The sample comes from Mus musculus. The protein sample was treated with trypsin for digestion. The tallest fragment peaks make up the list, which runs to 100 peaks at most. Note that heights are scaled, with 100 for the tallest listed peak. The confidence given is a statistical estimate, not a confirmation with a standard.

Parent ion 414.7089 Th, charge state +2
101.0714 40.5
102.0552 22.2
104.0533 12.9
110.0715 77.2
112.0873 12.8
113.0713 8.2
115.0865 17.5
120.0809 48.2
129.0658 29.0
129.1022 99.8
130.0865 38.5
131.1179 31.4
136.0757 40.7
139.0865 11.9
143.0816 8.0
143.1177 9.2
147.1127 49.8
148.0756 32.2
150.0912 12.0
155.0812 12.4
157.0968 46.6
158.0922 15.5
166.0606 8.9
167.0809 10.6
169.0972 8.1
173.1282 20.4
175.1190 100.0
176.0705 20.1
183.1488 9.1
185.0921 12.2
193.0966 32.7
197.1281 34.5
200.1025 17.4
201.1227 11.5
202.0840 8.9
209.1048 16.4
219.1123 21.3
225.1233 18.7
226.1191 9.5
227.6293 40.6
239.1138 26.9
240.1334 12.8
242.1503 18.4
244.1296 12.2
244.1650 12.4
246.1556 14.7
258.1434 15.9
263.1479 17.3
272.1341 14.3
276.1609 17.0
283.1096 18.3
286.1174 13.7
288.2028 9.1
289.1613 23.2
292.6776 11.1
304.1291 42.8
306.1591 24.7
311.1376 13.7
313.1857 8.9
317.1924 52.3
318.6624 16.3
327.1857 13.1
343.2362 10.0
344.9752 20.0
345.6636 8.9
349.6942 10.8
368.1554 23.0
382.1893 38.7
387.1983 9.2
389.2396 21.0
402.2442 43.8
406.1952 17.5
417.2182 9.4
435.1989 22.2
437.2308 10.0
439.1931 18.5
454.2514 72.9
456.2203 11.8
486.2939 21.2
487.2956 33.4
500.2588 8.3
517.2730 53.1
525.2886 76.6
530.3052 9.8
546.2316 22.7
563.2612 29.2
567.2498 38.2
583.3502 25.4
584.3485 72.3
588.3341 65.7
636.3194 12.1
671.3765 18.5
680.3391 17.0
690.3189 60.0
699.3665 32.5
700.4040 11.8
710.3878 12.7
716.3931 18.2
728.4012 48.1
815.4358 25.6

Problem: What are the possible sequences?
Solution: (+27.99)-FQAHAAR - 0.90

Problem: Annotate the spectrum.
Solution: y1 +R 175.1190, y2 +A 246.1556, y3 +A 317.1924, y4 +H 454.2514, y4++ 227.6293, y5 +A 525.2886, y5++ 263.1479, b1 +(+27.99)-F 176.0705, b2 +Q 304.1291, y1-NH3 158.0922, y6-NH3 636.3194, y6-NH3++ 318.6624, b2-H2O 286.1174, a1 148.0756, p-NH3++ 406.1952, imm Q 101.0714, imm H 110.0715, imm R-NH3 112.0873, imm F 120.0809

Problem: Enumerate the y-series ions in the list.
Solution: y1, y2, y3, y4 and y5.

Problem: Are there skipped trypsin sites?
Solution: Missed cleavages: none.